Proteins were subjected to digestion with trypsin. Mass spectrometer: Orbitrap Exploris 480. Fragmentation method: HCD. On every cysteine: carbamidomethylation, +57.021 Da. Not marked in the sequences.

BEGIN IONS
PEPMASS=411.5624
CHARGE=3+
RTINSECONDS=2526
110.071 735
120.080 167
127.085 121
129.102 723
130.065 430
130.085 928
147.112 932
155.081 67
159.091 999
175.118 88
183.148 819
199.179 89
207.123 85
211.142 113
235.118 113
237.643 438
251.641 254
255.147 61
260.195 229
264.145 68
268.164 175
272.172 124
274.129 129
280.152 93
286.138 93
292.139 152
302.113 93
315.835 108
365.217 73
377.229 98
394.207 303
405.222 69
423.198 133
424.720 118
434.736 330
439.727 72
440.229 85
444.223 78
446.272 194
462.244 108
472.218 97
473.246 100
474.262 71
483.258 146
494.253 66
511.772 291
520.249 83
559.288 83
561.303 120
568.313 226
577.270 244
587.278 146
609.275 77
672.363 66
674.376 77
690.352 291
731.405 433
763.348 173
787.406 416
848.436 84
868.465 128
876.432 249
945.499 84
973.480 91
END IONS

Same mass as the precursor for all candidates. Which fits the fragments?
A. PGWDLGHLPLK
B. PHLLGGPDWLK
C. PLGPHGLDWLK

(C)

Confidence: confident
What each peak is: 159.09 [W immonium], 147.11 [y1], 130.09 [y1-NH3], 183.15 [a2], 110.07 [H immonium], 129.10 [y1-H2O], 731.41 [y6], 787.41 [b8], 434.74 [y7++], 394.21 [b8++], 511.77 [y9++], 251.64 [b5++], 260.20 [y2], 568.31 [y10++], 446.27 [y3], 268.16 [b3], 292.14 [int(GPH)], 483.26 [y8++], 423.20 [int(HGLD)], 868.47 [y7], 127.09 [int(GP-CO)], 561.30 [y4], 211.14 [b2], 235.12 [int(PH)], 472.22 [int(GLDW)], 280.15 [b6++], 286.14 [int(GLD)], 302.11 [int(DW)], 973.48 [b9], 207.12 [int(PH-CO)], 559.29 [b6], 520.25 [int(PHGLD)], 674.38 [y5], 365.22 [b4], 474.26 [y8-H2O++], 405.22 [int(LGPH)], 155.08 [int(GP)]